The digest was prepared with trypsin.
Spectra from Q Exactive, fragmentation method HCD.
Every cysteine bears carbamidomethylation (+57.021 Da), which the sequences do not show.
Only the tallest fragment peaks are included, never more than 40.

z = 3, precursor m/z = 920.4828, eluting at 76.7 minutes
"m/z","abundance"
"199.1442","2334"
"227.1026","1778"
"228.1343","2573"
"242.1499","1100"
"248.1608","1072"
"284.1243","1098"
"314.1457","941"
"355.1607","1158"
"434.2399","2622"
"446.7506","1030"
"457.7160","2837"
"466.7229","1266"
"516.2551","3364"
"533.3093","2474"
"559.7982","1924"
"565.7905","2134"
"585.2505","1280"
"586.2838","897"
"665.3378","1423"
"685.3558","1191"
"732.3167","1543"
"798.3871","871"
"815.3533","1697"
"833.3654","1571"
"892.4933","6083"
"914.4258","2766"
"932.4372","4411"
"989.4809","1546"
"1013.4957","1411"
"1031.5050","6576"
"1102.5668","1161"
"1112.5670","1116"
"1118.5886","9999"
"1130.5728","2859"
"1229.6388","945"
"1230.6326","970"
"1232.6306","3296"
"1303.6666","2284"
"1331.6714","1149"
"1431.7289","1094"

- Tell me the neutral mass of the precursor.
  Neutral mass: 2758.427 Da; formula: (m/z − 1.00728) × 3.

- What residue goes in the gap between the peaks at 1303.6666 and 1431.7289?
  The distance between the peaks is 128.0623, which fits the residue mass of glutamine (Q), 128.0586.

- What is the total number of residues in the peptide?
  Peptide length = 25 residues.

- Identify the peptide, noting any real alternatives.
  VVPGEATEFTVVVQANPEPYVVWTK
How sure: 99%
Competing matches: n/a

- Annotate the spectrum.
  199.1442 [b2+], 227.1026 [PE internal], 228.1343 [VQ internal], 248.1608 [y2+], 284.1243 [PGE internal], 314.1457 [QAN internal], 355.1607 [PGEA internal], 434.2399 [y3+], 446.7506 [y7++], 533.3093 [y4+], 559.7982 [y9++], 585.2505 [PGEATE internal], 586.2838 [PEPYV internal], 685.3558 [PEPYVV internal], 892.4933 [y7+], 1013.4957 [b10-H2O+], 1031.5050 [b10+], 1112.5670 [b11-H2O+], 1118.5886 [y9+], 1130.5728 [b11+], 1229.6388 [b12+], 1230.6326 [b12+ iso1], 1232.6306 [y10+], 1303.6666 [y11+], 1431.7289 [y12+]